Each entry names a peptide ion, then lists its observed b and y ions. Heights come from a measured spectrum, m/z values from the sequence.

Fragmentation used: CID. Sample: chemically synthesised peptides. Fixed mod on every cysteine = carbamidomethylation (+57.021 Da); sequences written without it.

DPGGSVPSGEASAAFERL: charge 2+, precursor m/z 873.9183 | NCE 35
270.108;1% "b3"
288.203;1% "y2"
327.130;2% "b4"
414.162;4% "b5"
417.246;3% "y3"
497.254;1% "y9(2+)"
513.230;32% "b6"
525.764;1% "y10(2+)"
564.314;8% "y4"
569.280;1% "y11(2+)"
610.283;1% "b7"
617.807;4% "y12(2+)"
635.351;7% "y5"
667.341;3% "y13(2+)"
697.315;2% "b8"
706.388;4% "y6"
739.368;2% "y15(2+)"
754.337;1% "b9"
767.878;6% "y16(2+)"
793.420;6% "y7"
808.371;39% "b17(2+)"
816.405;6% "y17(2+)"
864.457;12% "y8"
883.379;1% "b10"
954.416;3% "b11"
993.500;2% "y9"
1041.448;2% "b12"
1050.521;4% "y10"
1112.485;3% "b13"
1137.553;2% "y11"
1183.523;5% "b14"
1234.606;100% "y12"
1330.591;3% "b15"
1333.675;6% "y13"
1420.707;2% "y14"
1459.634;2% "b16"
1477.728;1% "y15"
1534.750;1% "y16"

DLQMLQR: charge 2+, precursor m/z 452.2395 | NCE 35
175.119;25% "y1"
229.118;38% "b2"
274.155;1% "y4(2+)"
303.178;43% "y2"
338.184;84% "y5(2+)"
357.177;39% "b3"
394.726;6% "y6(2+)"
416.262;46% "y3"
488.217;23% "b4"
547.302;100% "y4"
601.301;37% "b5"
675.361;99% "y5"
729.360;22% "b6"

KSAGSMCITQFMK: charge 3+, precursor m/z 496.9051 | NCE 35
147.113;7% "y1"
213.114;4% "y3(2+)"
216.116;2% "b5(2+)"
216.134;2% "b2"
277.144;5% "y4(2+)"
278.153;12% "y2"
281.636;5% "b6(2+)"
287.171;2% "b3"
327.668;34% "y5(2+)"
344.193;5% "b4"
361.652;35% "b7(2+)"
384.210;26% "y6(2+)"
418.194;46% "b8(2+)"
425.222;18% "y3"
431.225;12% "b5"
464.225;29% "y7(2+)"
468.717;52% "b9(2+)"
532.747;15% "b10(2+)"
553.280;27% "y4"
562.265;28% "b6"
573.261;3% "y9(2+)"
606.281;21% "b11(2+)"
637.291;8% "y11(2+)"
654.328;100% "y5"
671.801;65% "b12(2+)"
680.807;7% "y12(2+)"
722.296;30% "b7"
767.412;44% "y6"
835.380;15% "b8"
927.443;8% "y7"
936.428;2% "b9"
1211.555;1% "b11"

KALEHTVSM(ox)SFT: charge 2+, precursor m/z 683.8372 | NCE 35
200.139;1% "b2"
267.134;2% "y2"
313.223;1% "b3"
354.166;1% "y3"
390.224;1% "b7(2+)"
433.740;1% "b8(2+)"
442.266;4% "b4"
463.208;1% "y8(2+)"
501.201;2% "y4"
507.258;8% "b9(2+)"
527.729;1% "y9(2+)"
550.774;18% "b10(2+)"
579.325;8% "b5"
588.233;8% "y5"
619.790;1% "y11(2+)"
624.308;100% "b11(2+)"
687.302;1% "y6"
779.441;22% "b7"
788.349;3% "y7"
866.473;4% "b8"
925.408;6% "y8"
1013.508;7% "b9"
1054.451;2% "y9"
1100.541;3% "b10"
1167.535;1% "y10"
1238.572;2% "y11"
1247.609;1% "b11"

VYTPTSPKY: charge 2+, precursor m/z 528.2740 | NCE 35
182.081;2% "y1"
263.139;34% "b2"
298.158;1% "y5(2+)"
310.176;1% "y2"
346.684;2% "y6(2+)"
364.187;44% "b3"
397.208;17% "y7(2+)"
407.229;6% "y3"
437.737;1% "b8(2+)"
478.740;2% "y8(2+)"
494.261;2% "y4"
562.287;1% "b5"
595.309;2% "y5"
649.319;4% "b6"
692.361;76% "y6"
746.372;1% "b7"
793.409;100% "y7"
874.467;4% "b8"
956.472;4% "y8"

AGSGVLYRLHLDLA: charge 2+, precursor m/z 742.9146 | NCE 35
273.119;2% "b4"
318.166;1% "y3"
372.188;3% "b5"
419.251;1% "y7(2+)"
431.250;2% "y4"
459.264;1% "b9(2+)"
485.272;3% "b6"
527.793;19% "b10(2+)"
557.324;4% "y9(2+)"
568.309;10% "y5"
584.335;39% "b11(2+)"
606.859;17% "y10(2+)"
635.369;8% "y11(2+)"
641.849;100% "b12(2+)"
648.335;12% "b7"
678.885;6% "y12(2+)"
681.393;7% "y6"
698.391;98% "b13(2+)"
707.396;18% "y13(2+)"
804.436;10% "b8"
837.494;9% "y7"
917.520;17% "b9"
1000.557;17% "y8"
1054.579;22% "b10"
1113.641;16% "y9"
1167.663;4% "b11"
1212.710;2% "y10"
1269.731;1% "y11"
1282.690;1% "b12"
1356.763;1% "y12"
1395.774;1% "b13"

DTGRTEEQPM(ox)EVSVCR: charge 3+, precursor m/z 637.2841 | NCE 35
217.082;1% "b2"
261.129;1% "y4(2+)"
274.103;1% "b3"
310.663;1% "y5(2+)"
330.651;1% "b6(2+)"
335.150;3% "y2"
375.184;1% "y6(2+)"
395.172;1% "b7(2+)"
430.204;1% "b4"
434.218;4% "y3"
448.702;1% "y7(2+)"
459.202;8% "b8(2+)"
497.228;100% "y8(2+)"
507.728;2% "b9(2+)"
521.250;19% "y4"
531.252;1% "b5"
561.258;3% "y9(2+)"
581.246;7% "b10(2+)"
620.318;8% "y5"
625.779;4% "y10(2+)"
645.767;3% "b11(2+)"
660.295;2% "b6"
690.300;1% "y11(2+)"
695.301;16% "b12(2+)"
738.817;4% "b13(2+)"
740.824;1% "y12(2+)"
749.361;7% "y6"
788.351;1% "b14(2+)"
789.337;5% "b7"
847.385;4% "y14(2+)"
868.367;1% "b15(2+)"
896.396;2% "y7"
917.396;45% "b8"
993.449;11% "y8"
1014.449;1% "b9"
1121.508;1% "y9"
1161.484;1% "b10"
1290.527;1% "b11"

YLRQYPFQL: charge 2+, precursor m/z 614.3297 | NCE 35
260.160;6% "y2"
277.155;2% "b2"
362.692;1% "b5(2+)"
407.229;2% "y3"
411.219;2% "b6(2+)"
433.256;4% "b3"
476.256;1% "y7(2+)"
484.753;4% "b7(2+)"
504.282;42% "y4"
532.798;1% "y8(2+)"
548.782;100% "b8(2+)"
561.314;5% "b4"
667.345;4% "y5"
724.378;56% "b5"
795.404;2% "y6"
821.430;3% "b6"
951.505;8% "y7"
968.499;22% "b7"
1064.589;1% "y8"
1096.557;1% "b8"

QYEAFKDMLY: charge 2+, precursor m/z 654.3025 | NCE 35
182.081;1% "y1"
292.129;20% "b2"
295.165;33% "y2"
335.167;1% "y5(2+)"
384.190;1% "b6(2+)"
421.172;18% "b3"
426.206;9% "y3"
441.703;1% "b7(2+)"
444.220;1% "y7(2+)"
492.209;15% "b4"
507.223;9% "b8(2+)"
508.742;4% "y8(2+)"
541.233;30% "y4"
563.766;72% "b9(2+)"
590.273;5% "y9(2+)"
639.277;45% "b5"
669.328;100% "y5"
767.372;7% "b6"
816.396;77% "y6"
882.399;6% "b7"
887.433;51% "y7"
1013.440;38% "b8"
1016.476;57% "y8"
1126.524;61% "b9"
1179.539;2% "y9"